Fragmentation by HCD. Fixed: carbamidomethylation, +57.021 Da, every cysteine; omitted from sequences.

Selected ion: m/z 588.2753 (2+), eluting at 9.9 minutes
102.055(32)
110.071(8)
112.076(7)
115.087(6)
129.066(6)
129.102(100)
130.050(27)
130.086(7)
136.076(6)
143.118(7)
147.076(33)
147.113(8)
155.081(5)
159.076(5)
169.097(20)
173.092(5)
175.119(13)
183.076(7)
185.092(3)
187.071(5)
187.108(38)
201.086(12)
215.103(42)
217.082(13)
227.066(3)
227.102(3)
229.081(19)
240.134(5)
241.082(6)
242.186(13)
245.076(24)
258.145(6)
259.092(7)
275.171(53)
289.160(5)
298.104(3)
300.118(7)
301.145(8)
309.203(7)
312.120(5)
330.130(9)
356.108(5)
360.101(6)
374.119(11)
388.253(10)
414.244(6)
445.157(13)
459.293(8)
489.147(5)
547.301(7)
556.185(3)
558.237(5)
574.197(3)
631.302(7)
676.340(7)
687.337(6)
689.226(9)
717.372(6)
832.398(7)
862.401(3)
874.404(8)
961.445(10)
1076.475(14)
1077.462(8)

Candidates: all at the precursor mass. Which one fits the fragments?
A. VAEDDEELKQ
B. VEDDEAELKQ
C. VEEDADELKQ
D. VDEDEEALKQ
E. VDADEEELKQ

D, namely VDEDEEALKQ.

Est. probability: 99%
Peak assignments: y2 = 275.171, b2 = 215.103, a2 = 187.108, y1 = 147.076, imm. E = 102.055, y1-NH3 = 130.050, y9 = 1076.475, int DEEA = 445.157, int EDE = 374.119, y8 = 961.445, y3 = 388.253, int EEA = 330.130, y4 = 459.293, y7 = 832.398, y2-NH3 = 258.145, y1-H2O = 129.066, int DED = 360.101, y6 = 717.372, int EDE-H2O = 356.108, int DEDE = 489.147, int EEA-H2O = 312.120